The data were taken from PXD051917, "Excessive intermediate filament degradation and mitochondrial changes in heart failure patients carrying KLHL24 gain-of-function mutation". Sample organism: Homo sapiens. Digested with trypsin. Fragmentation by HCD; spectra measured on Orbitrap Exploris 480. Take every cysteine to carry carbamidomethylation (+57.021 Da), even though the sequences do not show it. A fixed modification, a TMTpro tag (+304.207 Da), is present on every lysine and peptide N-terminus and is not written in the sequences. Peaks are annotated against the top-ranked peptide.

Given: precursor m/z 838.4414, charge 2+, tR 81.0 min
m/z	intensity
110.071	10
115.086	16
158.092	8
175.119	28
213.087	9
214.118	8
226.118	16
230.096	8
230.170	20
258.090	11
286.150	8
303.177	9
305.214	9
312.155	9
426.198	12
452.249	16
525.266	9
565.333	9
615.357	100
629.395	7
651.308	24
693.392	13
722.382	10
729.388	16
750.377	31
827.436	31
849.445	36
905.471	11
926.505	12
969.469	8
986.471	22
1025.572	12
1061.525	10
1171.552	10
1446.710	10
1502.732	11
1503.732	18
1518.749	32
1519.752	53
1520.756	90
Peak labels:
615.357: y6
849.445: b5
750.377: b4
827.436: y8
175.119: y1
651.308: b3
1025.572: y10
926.505: y9
426.198: internal PDVN
1061.525: b7
722.382: a4
525.266: internal PDVNV
303.177: y3
312.155: internal VPD
305.214: cleaved tag
158.092: y1-NH3
286.150: y3-NH3
Suggested sequence: GCEVVPDVNVAGR (confidence 0.99)
Mods: only the fixed ones
Formula: C64[13C]7H119N19[15N]2O23S
Precursor mass error: -0.1 ppm
Matched intensity: 46%
Bonds covered: 6 of 12
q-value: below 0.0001
Protein: Fermitin family homolog 1 (FERMT1, Q9BQL6)
Measured neutral mass: 1674.868 Da